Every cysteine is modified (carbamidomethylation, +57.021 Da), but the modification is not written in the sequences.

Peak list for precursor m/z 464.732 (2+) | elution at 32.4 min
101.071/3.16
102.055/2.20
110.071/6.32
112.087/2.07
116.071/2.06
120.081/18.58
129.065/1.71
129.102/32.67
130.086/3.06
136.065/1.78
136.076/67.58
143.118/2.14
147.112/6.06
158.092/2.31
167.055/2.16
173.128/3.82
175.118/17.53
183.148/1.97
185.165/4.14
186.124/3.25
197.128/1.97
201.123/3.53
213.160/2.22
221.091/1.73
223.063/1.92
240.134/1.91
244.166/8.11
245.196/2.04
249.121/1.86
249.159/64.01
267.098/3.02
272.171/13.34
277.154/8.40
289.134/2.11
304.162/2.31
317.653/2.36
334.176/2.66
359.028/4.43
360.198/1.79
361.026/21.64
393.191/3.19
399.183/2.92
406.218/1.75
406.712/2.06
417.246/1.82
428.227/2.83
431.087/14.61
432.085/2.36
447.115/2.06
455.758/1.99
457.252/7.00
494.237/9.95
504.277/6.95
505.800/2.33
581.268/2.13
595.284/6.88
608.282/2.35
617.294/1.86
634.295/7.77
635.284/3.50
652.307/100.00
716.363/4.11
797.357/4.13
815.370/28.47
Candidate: LYGTTSMR 99%
Explained intensity: 60%
Cleavages seen: 6 of 7
Protein match: Uncharacterized protein (AXG93_3253s1090, A0A176WQE4)
Precursor neutral mass: 927.449 Da
Order not shown by the fragments: S6-M7
Ions assigned:
y1	175.118
y3	393.191
y4	494.237
y5	595.284
y6	652.307
y7	815.370
b2	277.154
b3	334.176
y1-NH3	158.092
y2-NH3	289.134
y6-H2O	634.295
y6-NH3	635.284
y6-H2O²⁺	317.653
y7-H2O	797.357
y7-H2O²⁺	399.183
a2	249.159
YG internal	221.091
Imm-R-NH3	112.087
Imm-Y	136.076

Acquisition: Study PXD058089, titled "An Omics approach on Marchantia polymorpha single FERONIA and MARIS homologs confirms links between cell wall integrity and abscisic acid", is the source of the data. In terms of species, the sample is from Marchantia polymorpha. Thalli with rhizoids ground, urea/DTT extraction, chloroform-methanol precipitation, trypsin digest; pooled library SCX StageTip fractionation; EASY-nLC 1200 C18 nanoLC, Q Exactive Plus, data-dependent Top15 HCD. Recorded for this sample: run type: fraction series; material: thallus with rhizoids; pooled conditions: Tak-1, Tak-2, Mpfer-1, Mpmri-1; extract: strong cation exchange fractionation; fraction: SCX fraction 8. The sample was digested using trypsin. Acquired on Q Exactive Plus with HCD.